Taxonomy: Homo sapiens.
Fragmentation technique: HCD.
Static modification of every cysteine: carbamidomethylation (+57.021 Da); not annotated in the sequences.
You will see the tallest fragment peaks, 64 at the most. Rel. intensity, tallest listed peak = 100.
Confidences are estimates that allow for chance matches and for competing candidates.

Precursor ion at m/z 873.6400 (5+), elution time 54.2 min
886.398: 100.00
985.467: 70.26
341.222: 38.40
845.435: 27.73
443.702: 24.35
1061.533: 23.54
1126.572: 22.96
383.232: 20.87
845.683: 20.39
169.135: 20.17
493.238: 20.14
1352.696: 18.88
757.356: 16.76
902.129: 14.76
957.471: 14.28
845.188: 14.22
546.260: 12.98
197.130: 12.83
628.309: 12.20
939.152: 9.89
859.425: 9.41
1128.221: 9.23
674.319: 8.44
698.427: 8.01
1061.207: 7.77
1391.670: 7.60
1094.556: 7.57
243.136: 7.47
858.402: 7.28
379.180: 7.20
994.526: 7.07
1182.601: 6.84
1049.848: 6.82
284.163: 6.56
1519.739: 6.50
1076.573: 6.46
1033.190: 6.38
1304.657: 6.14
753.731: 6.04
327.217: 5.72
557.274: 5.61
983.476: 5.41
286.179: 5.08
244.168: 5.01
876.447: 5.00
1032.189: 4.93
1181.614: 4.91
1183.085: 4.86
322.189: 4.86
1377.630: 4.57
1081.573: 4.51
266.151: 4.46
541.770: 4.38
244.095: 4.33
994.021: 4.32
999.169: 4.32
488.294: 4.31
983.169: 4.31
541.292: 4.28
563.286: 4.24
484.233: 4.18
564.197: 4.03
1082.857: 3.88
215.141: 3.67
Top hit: SRPSEAEEVPVSFDQPPEGSHLPCYNKVRTRGSIKRRP selected as M+1
Certainty: very low
Alternatives: SRPSEAEEVPVSFDQPPEGSHLPCYN(deam)KVRTRGSIKRRP, very low; SRPSEAEEVPVSFDQ(deam)PPEGSHLPCYNKVRTRGSIKRRP, very low
Ions assigned, assuming the first: 557.274 b5, 628.309 b6, 757.356 b7, 379.180 b7^2+, 886.398 b8, 443.702 b8^2+, 985.467 b9, 493.238 b9^2+, 484.233 b9-H2O^2+, 858.402 a8, 957.471 a9, 266.151 int PVS-H2O, 284.163 int PVS, 383.232 int VPVS, 546.260 int PVSFD, 674.319 int PVSFDQ